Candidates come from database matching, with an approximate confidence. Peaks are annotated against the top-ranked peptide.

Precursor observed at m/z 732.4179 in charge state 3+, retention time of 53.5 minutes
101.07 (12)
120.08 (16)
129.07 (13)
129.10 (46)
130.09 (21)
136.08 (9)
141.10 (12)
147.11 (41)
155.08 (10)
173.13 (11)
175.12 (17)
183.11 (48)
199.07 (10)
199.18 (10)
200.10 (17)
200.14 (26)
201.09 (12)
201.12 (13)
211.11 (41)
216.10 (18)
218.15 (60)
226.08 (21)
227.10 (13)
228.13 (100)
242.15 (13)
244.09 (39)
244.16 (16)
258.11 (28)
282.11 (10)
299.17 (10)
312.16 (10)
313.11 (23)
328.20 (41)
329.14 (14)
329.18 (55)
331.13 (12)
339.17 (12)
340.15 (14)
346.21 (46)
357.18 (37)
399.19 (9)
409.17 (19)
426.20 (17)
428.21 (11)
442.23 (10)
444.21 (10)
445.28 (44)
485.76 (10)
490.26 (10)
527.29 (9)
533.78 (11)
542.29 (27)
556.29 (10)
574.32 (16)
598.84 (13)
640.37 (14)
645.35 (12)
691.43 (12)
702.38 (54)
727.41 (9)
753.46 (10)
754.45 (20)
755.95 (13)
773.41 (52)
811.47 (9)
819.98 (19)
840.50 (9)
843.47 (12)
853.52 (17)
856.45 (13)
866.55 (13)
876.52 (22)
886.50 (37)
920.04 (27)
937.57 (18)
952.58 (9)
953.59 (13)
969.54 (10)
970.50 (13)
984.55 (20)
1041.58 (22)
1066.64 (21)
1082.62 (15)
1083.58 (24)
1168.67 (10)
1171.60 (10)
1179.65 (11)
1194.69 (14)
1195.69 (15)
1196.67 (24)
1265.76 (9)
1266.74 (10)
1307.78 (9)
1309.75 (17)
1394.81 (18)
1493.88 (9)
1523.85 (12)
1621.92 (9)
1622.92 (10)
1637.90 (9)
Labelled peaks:
101.07	imm. Q
129.07	int AG
129.10	y1-H2O
130.09	y1-NH3
147.11	y1
200.10	int QA
200.14	a2
201.09	int AE
201.12	y2-NH3
211.11	b2-NH3
216.10	int NE-CO
218.15	y2
226.08	int NE-H2O
228.13	b2
242.15	int LQ
244.09	int NE
258.11	int QE
299.17	int VQA
313.11	int NES-H2O
328.20	y3-H2O
329.14	int AGAE
329.18	a3
331.13	int NES
339.17	b3-H2O
340.15	b3-NH3
346.21	y3
357.18	b3
426.20	b4-H2O
428.21	int AEVQ
444.21	b4
445.28	y4
527.29	int QELR
533.78	b9-NH3++
542.29	b9++
574.32	y5
598.84	b10++
645.35	y6
691.43	y13++
702.38	y7
755.95	y14++
773.41	y8
811.47	b15++
819.98	y15++
876.52	y16++
886.50	y9
920.04	y17++
984.55	y18++
1041.58	y19++
1083.58	b9
1168.67	a10
1196.67	b10
1309.75	b11
1493.88	b13
1621.92	b15
1622.92	b15 13C
Ranked matches:
#1 INESLQELRLLLAGAEVQAK [confident]
Calculated monoisotopic mass: 2194.2321 Da; Precursor mass error: -0.1 ppm; Intensity explained: 69%; Bonds covered: 18 of 19; Residues whose order the peaks leave open: L8-R9

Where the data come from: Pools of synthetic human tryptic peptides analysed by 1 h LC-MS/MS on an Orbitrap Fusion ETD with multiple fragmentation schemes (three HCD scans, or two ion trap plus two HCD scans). Recorded for this sample: run type: standard. Fragmentation method: HCD. Source: synthetic peptides.